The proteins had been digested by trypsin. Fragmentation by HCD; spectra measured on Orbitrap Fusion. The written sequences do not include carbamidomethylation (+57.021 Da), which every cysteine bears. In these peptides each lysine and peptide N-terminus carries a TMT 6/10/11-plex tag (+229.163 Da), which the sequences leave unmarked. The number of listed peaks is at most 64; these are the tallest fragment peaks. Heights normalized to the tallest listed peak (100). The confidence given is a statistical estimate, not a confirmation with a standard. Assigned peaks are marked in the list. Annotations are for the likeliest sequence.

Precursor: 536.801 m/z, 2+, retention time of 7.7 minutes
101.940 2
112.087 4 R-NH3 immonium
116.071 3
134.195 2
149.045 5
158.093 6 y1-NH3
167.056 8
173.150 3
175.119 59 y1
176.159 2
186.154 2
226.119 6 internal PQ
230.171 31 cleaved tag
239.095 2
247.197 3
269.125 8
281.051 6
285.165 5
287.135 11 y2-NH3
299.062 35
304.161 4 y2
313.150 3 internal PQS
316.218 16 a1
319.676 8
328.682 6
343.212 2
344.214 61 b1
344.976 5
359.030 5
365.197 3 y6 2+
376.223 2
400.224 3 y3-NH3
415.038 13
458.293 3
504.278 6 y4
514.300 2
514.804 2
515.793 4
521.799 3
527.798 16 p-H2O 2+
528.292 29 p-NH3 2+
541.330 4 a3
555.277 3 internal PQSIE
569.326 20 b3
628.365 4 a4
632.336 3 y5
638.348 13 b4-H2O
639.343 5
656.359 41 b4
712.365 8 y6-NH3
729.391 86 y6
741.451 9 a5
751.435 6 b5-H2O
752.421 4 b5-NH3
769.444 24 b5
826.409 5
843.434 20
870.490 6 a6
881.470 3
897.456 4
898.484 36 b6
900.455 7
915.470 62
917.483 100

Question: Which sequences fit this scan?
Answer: NPQSIER
Posterior probability: 0.99
Lower-ranked matches: none

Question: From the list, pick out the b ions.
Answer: b1, b3, b4, b5 and b6.

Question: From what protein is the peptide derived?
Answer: Chitinase (CHLRE_10g458350v5, A0A2K3DBP7), residues 1020 to 1026.

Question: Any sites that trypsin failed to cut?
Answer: There are none.

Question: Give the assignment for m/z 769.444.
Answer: Ion: b5. m/z: 769.444. Corresponds to the first 5 residues (NPQSI), charge 1+.